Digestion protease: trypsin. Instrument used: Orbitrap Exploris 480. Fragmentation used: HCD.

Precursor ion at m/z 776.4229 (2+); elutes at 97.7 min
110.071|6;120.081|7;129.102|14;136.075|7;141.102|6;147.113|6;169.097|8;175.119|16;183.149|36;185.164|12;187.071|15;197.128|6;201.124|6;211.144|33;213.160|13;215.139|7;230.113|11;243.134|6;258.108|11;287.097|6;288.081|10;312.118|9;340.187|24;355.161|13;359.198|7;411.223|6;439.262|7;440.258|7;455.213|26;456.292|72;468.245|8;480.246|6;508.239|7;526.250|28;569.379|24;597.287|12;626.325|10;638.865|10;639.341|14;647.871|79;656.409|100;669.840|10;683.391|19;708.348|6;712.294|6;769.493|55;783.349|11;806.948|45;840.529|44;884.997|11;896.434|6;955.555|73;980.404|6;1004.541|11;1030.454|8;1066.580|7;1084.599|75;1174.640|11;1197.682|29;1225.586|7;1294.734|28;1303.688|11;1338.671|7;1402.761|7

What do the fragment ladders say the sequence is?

The precursor appears at m/z 776.4229 with charge 2+; its neutral mass is 1550.831 Da.

For the y series, read from the C-terminus and start from water plus a proton (19.018):
y1 175.119: +156.101 = R
y ion 456.292: +281.173 = unidentified residues
y ion 569.379: +113.087 = L/I
y ion 656.409: +87.030 = S
y ion 769.493: +113.084 = L/I
y ion 840.529: +71.036 = A
y ion 955.555: +115.026 = D
y ion 1084.599: +129.044 = E
y ion 1197.682: +113.083 = L/I
y ion 1294.734: +97.052 = P
End of the y ladder to MH+: 257.10 = a gap, perhaps A + W, or E + Q

Take a proton (1.007) as the start and read the b series from the N-terminus:
b ion 187.071: +186.064 = a gap, perhaps W, or A + D, or E + G
b ion 258.108: +71.037 = A
b ion 355.161: +97.053 = P
b ion 468.245: +113.084 = L/I
b ion 597.287: +129.042 = E
b ion 783.349: +186.062 = a gap, perhaps W, or A + D, or E + G
b ion 896.434: +113.085 = L/I

Together the steps give <186.064>APLEDALSL<281.173>R, with each open stretch written as its mass. I and L are not distinguished.

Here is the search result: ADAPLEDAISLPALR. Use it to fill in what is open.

186.064: AD, 186.064 by calculation
281.173: PAL, 281.174 by calculation
Calculated mass 1550.830 Da; observed 1550.831 Da.

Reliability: firm, 99%
Fragment annotation:
mz,ion
175.12,y1
456.29,y4
569.38,y5
656.41,y6
769.49,y7
840.53,y8
955.56,y9
1084.60,y10
1197.68,y11
1294.73,y12
647.87,y12++
683.39,y13++
187.07,b2
258.11,b3
355.16,b4
468.25,b5
597.29,b6
783.35,b8
896.43,b9
439.26,y4-NH3
1066.58,y10-H2O
638.87,y12-H2O++
230.11,a3
141.10,internal-AP-CO
169.10,internal-AP
183.15,internal-PL-CO
201.12,internal-IS
211.14,internal-PL
215.14,internal-LE-CO
243.13,internal-LE
340.19,internal-PLE
411.22,internal-APLE
455.21,internal-PLED
526.25,internal-PLEDA